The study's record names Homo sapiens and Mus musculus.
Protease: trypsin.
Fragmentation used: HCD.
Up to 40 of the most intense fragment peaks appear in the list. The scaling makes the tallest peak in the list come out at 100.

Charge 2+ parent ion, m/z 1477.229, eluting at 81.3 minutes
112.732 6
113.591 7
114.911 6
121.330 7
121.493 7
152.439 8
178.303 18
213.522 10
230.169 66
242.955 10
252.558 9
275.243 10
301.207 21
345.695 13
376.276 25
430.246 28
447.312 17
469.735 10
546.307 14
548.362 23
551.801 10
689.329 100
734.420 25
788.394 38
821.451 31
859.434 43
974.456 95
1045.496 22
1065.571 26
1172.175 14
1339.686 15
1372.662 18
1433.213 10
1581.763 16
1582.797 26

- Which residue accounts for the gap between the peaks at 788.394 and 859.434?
  Gap: 71.040 | Match: alanine (A) | Residue mass: 71.037

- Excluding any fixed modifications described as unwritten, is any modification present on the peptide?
  Yes, the following: a TMT 6/10/11-plex tag on the N-terminus, deamidation on N8, carbamidomethylation on C16 and a TMT 6/10/11-plex tag on K25.

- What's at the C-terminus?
  That is lysine (K).

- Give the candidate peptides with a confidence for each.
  {"[+229.1629]-AEGSDVAN[+0.9840]AVLDGADC[+57.0215]IMLSGETAK[+229.1629]": "99%"}

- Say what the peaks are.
  689.329 = b5; 974.456 = b8; 230.169 = tag ion; 859.434 = b7; 788.394 = b6; 821.451 = y6; 430.246 = b2; 1065.571 = y8; 734.420 = y5; 376.276 = y1; 548.362 = y3; 1045.496 = b9; 301.207 = b1; 1372.662 = b12; 447.312 = y2; 1581.763 = y13

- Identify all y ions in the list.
  y1, y2, y3, y5, y6, y8 and y13.

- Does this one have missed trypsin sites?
  Missed sites: 0.

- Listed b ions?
  b1, b2, b5, b6, b7, b8, b9 and b12.

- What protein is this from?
  Pyruvate kinase PKM (PKM, P14618, Homo sapiens), residues 343 to 367 (not unique: other genes encoding it, 1).